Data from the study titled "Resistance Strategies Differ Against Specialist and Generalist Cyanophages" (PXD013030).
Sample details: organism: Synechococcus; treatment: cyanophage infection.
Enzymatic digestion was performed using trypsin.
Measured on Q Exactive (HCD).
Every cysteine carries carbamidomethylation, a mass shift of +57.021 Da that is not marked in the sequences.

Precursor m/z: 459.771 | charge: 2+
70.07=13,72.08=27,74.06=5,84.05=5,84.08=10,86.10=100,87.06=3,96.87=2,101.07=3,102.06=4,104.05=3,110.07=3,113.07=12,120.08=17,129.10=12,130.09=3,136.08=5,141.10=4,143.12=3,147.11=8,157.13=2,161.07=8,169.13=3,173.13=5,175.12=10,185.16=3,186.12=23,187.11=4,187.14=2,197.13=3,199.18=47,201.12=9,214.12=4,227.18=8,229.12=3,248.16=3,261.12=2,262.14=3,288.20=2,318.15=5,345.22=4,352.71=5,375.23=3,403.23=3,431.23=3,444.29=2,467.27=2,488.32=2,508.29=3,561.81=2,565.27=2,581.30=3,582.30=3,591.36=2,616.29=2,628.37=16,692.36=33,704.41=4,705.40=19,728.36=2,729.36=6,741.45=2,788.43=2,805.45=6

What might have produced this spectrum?
1. LIGM(ox)LLDK: 99%

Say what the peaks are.
147.11  y1
262.14  y2
375.23  y3
692.36  y6
805.45  y7
227.18  b2
431.23  b4
129.10  y1-H2O
130.09  y1-NH3
628.37  y6-CH4SO
741.45  y7-CH4SO
788.43  y7-NH3
199.18  a2
201.12  internal-LD-CO
229.12  internal-LD
261.12  internal-M(ox)L
318.15  internal-IGM(ox)
84.08  immonium K-NH3
86.10  immonium L/I
104.05  immonium M

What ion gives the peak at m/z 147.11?
For m/z 147.11, the assignment is y1: the last residue (K), charge 1+.